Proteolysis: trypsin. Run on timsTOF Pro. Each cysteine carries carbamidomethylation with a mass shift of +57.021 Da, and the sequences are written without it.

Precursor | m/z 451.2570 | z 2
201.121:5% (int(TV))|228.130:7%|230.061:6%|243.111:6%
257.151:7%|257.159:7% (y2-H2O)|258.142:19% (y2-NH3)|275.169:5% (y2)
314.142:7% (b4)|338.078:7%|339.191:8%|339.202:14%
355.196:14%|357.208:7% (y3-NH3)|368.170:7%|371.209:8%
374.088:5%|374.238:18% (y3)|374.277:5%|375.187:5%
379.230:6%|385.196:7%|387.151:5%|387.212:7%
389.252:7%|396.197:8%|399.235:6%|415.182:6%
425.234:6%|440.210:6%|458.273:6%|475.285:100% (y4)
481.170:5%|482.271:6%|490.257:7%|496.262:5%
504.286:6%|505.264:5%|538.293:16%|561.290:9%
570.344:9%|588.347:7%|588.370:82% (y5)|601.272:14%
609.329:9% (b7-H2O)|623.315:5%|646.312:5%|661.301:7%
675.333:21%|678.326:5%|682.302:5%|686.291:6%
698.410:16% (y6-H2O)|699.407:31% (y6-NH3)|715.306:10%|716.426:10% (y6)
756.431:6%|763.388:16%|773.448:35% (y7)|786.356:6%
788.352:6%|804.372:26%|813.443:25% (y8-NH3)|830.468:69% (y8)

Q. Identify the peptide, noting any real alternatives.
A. AGGQITVQK
Conf.: almost certain
Not ruled out: nothing close

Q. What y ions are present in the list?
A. y2, y3, y4, y5, y6, y7 and y8.